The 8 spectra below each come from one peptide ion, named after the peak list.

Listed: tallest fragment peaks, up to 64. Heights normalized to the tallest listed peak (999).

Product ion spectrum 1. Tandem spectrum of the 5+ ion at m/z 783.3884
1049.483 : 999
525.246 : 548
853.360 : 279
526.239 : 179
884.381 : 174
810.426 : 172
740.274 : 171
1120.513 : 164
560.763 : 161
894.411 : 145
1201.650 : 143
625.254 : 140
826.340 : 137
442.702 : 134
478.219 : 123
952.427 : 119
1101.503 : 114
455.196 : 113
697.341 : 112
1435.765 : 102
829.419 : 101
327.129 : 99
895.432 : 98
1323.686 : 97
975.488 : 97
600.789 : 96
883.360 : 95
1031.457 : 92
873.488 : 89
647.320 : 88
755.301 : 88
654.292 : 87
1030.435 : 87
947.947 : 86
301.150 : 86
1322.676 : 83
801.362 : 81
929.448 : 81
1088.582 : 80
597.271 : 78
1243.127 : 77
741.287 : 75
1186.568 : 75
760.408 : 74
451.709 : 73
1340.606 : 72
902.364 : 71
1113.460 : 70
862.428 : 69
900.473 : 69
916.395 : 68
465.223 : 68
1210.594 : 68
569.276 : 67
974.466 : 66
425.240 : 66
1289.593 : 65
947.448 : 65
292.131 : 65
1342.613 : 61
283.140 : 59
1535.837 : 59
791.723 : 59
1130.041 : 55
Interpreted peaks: 283.140 (int PGQ), 292.131 (int AGY), 301.150 (int TAQ), 327.129 (b3), 425.240 (int PVLD), 455.196 (int PPME), 465.223 (y4), 525.246 (y9^2), 560.763 (y10^2), 597.271 (int PPMEAA), 625.254 (y5), 740.274 (y6), 755.301 (b7), 826.340 (b8), 853.360 (y7), 883.360 (b9), 947.448 (y18^2), 947.947 (y18^2 iso1), 952.427 (y8), 1030.435 (b10), 1049.483 (y9), 1113.460 (b11-18), 1120.513 (y10), 1340.606 (y12)
ID: NDPPMEAAGFTAQVIILNHPGQISAGYAPVLDC[+57.0215]HTAH
Probability: 0.90
Could also be: nothing close

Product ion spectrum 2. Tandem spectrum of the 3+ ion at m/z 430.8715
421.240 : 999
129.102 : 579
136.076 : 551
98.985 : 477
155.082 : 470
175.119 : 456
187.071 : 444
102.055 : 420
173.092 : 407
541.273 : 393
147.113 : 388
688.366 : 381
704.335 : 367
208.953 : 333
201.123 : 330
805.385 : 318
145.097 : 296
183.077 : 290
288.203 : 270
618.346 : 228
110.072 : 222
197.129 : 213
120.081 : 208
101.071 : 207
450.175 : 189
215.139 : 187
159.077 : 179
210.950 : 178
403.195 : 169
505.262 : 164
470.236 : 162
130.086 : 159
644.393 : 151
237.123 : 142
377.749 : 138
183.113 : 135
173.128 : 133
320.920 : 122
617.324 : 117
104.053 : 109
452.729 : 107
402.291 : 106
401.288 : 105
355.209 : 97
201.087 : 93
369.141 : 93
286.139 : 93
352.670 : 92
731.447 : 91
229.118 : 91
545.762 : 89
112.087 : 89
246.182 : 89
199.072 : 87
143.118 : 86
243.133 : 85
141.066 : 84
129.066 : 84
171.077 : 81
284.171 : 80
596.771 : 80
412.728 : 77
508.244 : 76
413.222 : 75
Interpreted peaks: 102.055 (a1), 110.072 (imm(H)), 129.102 (y1-18), 130.086 (y1-17), 136.076 (imm(Y)), 147.113 (y1), 173.092 (a2), 183.077 (b2-18), 201.087 (b2), 284.171 (y2), 286.139 (int GEV), 352.670 (y6^2), 355.209 (y3), 369.141 (b4-18), 403.195 (y7^2), 452.729 (y8^2), 470.236 (y4), 508.244 (y9-18^2), 541.273 (y5), 545.762 (y10^2), 704.335 (y6), 805.385 (y7)
ID: Q[+0.9840]AGEVTYADAHK
Probability: 0.99
Could also be: nothing close

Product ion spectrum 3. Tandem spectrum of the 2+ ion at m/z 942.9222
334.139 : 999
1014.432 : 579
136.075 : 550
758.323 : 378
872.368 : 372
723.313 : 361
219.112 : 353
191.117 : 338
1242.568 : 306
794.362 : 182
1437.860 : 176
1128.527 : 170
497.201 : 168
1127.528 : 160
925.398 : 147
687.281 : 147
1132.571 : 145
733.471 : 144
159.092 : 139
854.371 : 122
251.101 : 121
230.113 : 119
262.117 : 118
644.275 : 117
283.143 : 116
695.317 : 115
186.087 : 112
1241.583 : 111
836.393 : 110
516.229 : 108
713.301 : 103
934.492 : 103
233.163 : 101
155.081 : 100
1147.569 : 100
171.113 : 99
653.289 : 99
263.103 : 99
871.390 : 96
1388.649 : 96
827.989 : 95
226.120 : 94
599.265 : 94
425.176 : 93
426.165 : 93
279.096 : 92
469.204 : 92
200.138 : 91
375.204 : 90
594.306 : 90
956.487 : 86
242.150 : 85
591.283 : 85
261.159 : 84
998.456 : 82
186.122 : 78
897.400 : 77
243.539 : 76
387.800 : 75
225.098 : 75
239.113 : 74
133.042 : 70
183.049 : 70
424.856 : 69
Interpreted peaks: 136.075 (imm(Y)), 186.087 (int AN), 191.117 (a2), 219.112 (b2), 225.098 (int SH), 251.101 (int DY-28), 262.117 (int FN), 263.103 (int FD), 279.096 (int DY), 334.139 (b3), 375.204 (int FNL), 426.165 (int FDY), 497.201 (b4), 516.229 (y5), 644.275 (b5), 687.281 (y7), 758.323 (b6), 854.371 (b7-17), 871.390 (b7), 872.368 (y9), 925.398 (b8-17), 1014.432 (y11), 1127.528 (b10), 1128.527 (b10 iso1), 1241.583 (y13), 1388.649 (y14)
ID: AFDYFNLAANAGNSHAMA
Probability: 0.99
Could also be: nothing close

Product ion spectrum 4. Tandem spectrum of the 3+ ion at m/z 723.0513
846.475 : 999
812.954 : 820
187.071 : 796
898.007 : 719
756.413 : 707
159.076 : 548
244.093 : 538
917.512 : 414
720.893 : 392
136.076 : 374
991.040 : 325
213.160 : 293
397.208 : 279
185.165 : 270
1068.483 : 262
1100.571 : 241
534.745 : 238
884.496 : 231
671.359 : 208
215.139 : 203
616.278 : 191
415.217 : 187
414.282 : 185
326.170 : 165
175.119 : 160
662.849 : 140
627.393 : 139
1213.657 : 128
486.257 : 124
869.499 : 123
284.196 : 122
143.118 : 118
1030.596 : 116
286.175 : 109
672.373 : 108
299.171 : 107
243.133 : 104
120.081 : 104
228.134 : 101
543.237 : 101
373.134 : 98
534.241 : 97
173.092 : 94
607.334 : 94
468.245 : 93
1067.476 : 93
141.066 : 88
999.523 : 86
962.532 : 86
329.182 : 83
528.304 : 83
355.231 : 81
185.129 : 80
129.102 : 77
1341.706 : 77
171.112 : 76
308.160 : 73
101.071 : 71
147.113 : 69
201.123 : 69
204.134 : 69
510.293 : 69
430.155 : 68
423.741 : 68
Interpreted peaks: 143.118 (int GL-28), 159.076 (a2), 171.112 (int GL), 187.071 (b2), 244.093 (b3), 284.196 (int GLL), 355.231 (int GLLA), 373.134 (b4), 430.155 (b5), 543.237 (b6), 607.334 (y11^2), 662.849 (y12-17^2), 671.359 (y12^2), 720.893 (y13^2), 756.413 (y14^2), 812.954 (y15^2), 869.499 (y16^2), 884.496 (y8), 898.007 (y17^2), 962.532 (y18^2), 991.040 (y19^2), 999.523 (y9), 1100.571 (y10), 1213.657 (y11), 1341.706 (y12)
ID: DAGEGLLAVQITDPEGKPKKT
Probability: 0.90
Could also be: nothing close

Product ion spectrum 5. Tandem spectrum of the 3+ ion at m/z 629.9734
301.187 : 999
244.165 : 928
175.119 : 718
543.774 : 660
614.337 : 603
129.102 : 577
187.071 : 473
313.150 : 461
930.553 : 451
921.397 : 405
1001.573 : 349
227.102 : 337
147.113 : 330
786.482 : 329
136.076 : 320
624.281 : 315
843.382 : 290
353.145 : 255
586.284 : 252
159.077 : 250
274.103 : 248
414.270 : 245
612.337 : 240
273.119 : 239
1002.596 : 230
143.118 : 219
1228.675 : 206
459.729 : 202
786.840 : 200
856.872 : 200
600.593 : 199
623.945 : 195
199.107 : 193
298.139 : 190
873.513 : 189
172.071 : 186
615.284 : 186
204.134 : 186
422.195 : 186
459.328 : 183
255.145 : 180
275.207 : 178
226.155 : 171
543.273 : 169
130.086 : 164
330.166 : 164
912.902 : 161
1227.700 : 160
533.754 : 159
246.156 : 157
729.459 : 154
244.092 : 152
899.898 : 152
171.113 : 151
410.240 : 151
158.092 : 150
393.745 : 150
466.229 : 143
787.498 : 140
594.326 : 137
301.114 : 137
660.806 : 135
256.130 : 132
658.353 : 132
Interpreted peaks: 129.102 (y1-18), 130.086 (y1-17), 147.113 (y1), 172.071 (b3), 273.119 (a4), 275.207 (y2), 301.114 (b4), 393.745 (y9^2), 459.328 (y4), 614.337 (y14^2), 729.459 (y8), 786.482 (y9), 873.513 (y10), 1001.573 (y12)
ID: GGGESDASPEAGSGGGGVALKK
Probability: 0.99
Could also be: nothing close

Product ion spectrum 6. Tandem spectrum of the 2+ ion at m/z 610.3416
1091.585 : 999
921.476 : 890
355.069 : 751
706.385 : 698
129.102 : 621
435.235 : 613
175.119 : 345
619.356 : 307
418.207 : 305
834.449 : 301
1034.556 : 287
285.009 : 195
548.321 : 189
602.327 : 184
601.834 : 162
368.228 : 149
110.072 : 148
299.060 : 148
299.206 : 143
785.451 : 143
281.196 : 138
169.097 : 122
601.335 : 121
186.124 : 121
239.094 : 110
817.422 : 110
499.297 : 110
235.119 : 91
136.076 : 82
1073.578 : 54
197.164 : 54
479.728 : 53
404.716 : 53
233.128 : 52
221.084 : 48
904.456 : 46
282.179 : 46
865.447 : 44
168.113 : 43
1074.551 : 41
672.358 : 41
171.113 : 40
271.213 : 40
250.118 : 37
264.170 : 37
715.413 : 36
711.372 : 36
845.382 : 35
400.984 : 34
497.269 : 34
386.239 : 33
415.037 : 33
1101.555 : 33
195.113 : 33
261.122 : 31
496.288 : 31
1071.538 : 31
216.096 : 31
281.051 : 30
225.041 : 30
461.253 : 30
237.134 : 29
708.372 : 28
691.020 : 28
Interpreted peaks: 136.076 (imm(Y)), 168.113 (b2-18), 169.097 (b2-17), 171.113 (int GL), 175.119 (y1), 186.124 (b2), 216.096 (int SQ), 233.128 (int PY-28), 261.122 (int PY), 271.213 (a3), 281.196 (b3-18), 282.179 (b3-17), 299.206 (b3), 368.228 (b4-18), 386.239 (b4), 418.207 (y3-17), 435.235 (y3), 496.288 (b5-18), 497.269 (b5-17), 548.321 (y4), 601.335 (b6), 601.834 (precursor-17^2), 602.327 (y5-17), 619.356 (y5), 706.385 (y6), 785.451 (b8), 817.422 (y7-17), 834.449 (y7), 904.456 (y8-17), 921.476 (y8), 1034.556 (y9), 1073.578 (y10-18), 1074.551 (y10-17), 1091.585 (y10)
ID: KGLSQSALPYR
Probability: 0.99
Could also be: nothing close

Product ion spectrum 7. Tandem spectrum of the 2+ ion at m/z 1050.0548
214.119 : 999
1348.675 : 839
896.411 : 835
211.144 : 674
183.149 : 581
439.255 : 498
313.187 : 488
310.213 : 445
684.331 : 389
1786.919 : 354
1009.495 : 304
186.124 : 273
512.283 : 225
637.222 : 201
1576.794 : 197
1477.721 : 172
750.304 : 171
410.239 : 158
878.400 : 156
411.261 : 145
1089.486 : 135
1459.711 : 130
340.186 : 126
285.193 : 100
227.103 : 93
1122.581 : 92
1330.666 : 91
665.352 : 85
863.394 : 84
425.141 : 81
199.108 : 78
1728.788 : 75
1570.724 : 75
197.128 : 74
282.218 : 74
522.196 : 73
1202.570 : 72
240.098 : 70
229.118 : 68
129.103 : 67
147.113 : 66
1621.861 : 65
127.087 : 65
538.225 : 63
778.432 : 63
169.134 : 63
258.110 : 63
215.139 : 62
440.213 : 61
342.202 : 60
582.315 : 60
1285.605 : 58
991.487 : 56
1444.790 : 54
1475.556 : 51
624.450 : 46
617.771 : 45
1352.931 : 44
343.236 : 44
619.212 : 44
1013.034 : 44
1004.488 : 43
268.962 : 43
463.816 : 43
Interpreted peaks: 129.103 (y1-18), 147.113 (y1), 169.134 (int VP-28), 183.149 (int PI-28), 186.124 (a2), 197.128 (int VP), 199.108 (int EP-28), 211.144 (int PI), 214.119 (b2), 227.103 (int EP), 229.118 (int VE), 285.193 (a3), 310.213 (int IVP), 313.187 (b3), 340.186 (int PEI), 342.202 (int IVE), 410.239 (b4), 425.141 (int DGDH), 439.255 (int PIVE), 512.283 (y4), 522.196 (int PDGDH), 637.222 (int PDGDHD), 665.352 (int PIVEPE), 684.331 (y6), 878.400 (y8-18), 896.411 (y8), 991.487 (y9-18), 1009.495 (y9), 1122.581 (y10), 1330.666 (y12-18), 1348.675 (y12), 1459.711 (y13-18), 1477.721 (y13), 1576.794 (y14), 1786.919 (y16)
ID: [+43.0058]-GIVPIVEPEILPDGDHDLK
Probability: 0.99
Could also be: nothing close

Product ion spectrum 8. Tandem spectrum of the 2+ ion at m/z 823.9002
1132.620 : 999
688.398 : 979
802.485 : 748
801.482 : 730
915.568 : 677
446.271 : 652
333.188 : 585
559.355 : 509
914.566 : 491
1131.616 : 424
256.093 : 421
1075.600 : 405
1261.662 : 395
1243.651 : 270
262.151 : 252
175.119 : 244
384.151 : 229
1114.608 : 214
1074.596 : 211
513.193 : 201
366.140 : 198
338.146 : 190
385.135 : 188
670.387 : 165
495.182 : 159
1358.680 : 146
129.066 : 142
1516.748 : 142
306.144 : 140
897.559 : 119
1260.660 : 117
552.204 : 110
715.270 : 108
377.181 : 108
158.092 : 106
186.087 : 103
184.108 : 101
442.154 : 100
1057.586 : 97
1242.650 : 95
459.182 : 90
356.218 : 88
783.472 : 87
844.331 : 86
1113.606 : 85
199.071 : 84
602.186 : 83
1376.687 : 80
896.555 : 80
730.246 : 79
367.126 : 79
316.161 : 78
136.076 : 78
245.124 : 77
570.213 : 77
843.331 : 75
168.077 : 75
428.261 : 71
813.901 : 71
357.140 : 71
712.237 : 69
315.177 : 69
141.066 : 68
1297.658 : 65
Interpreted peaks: 158.092 (y1-17), 175.119 (y1), 245.124 (y2-17), 262.151 (y2), 315.177 (y3-18), 316.161 (y3-17), 333.188 (y3), 356.218 (int LIE), 428.261 (y4-18), 446.271 (y4), 559.355 (y5), 670.387 (y6-18), 688.398 (y6), 783.472 (y7-18), 801.482 (y7), 802.485 (y7 iso1), 896.555 (y8-18), 914.566 (y8), 1074.596 (y9), 1113.606 (y10-18), 1131.616 (y10), 1242.650 (y11-18), 1260.660 (y11)
ID: [+42.0106]-AGTDEGC[+57.0215]LIEILASR
Probability: 0.90
Could also be: nothing close

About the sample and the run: The sample was sourced from Homo sapiens. Peptides were fragmented with HCD.